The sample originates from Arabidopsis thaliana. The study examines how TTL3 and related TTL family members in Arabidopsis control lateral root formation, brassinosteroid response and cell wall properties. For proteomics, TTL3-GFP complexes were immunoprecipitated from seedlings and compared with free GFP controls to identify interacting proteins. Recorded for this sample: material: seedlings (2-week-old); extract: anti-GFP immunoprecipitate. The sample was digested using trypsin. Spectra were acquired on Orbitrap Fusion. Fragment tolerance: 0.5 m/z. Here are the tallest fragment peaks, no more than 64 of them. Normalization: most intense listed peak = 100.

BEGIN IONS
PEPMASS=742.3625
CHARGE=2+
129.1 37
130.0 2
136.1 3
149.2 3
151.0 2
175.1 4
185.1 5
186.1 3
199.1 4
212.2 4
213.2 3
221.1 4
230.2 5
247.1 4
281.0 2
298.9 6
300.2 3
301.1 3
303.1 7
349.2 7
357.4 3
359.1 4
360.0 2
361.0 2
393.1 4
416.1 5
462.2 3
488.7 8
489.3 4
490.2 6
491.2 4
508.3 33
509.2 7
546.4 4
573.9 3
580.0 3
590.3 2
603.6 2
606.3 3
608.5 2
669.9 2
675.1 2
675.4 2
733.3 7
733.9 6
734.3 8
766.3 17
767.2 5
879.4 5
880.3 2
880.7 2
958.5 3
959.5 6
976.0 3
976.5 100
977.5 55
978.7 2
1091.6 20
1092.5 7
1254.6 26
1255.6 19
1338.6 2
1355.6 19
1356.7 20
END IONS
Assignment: KTYDPIGYNEGAR
Estimated confidence: 99%
Also possible: -
Monoisotopic mass: 1482.7103 Da
Precursor mass error: +0.1 ppm
Bonds covered: 8 of 12
What each peak is: 175.1 y1; 303.1 y3; 766.3 y7; 879.4 y8; 976.5 y9; 488.7 y9 2+; 1091.6 y10; 1254.6 y11; 1355.6 y12; 230.2 b2; 393.1 b3; 508.3 b4; 958.5 y9-H2O; 959.5 y9-NH3; 1338.6 y12-NH3; 212.2 b2-H2O; 490.2 b4-H2O; 734.3 parent-NH3 2+; 136.1 imm(Y); 509.2 b4 isotope; 767.2 y7 isotope; 880.3 y8 isotope; 977.5 y9 isotope; 1092.5 y10 isotope; 1255.6 y11 isotope; 1356.7 y12 isotope